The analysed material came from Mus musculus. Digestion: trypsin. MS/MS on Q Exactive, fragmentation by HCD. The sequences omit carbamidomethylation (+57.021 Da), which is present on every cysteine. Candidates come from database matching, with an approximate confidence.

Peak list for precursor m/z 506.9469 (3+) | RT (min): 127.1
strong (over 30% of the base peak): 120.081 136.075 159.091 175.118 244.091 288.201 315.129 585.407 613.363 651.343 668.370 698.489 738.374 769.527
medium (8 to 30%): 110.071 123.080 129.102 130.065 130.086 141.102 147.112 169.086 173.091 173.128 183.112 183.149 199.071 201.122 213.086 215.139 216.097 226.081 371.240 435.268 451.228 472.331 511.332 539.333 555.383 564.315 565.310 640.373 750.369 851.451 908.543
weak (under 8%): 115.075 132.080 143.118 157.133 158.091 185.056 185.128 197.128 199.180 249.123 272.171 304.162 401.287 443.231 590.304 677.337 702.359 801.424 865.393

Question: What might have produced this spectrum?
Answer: RITPAEISSLFER - secure, 99%

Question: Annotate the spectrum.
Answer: immonium F = 120.081 | y1-NH3 = 158.091 | y1 = 175.118 | y2 = 304.162 | b3 = 371.240 | y3 = 451.228 | a5 = 511.332 | b5 = 539.333 | y4 = 564.315 | a6 = 640.373 | y5 = 651.343 | b6 = 668.370 | y6 = 738.374 | y7 = 851.451

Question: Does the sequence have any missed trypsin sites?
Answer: The enzyme failed to cut after R1, giving a count of 1.

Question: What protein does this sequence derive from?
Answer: SH3 and multiple ankyrin repeat domains protein 3 (Shank3, Q4ACU6), residues 747 to 759.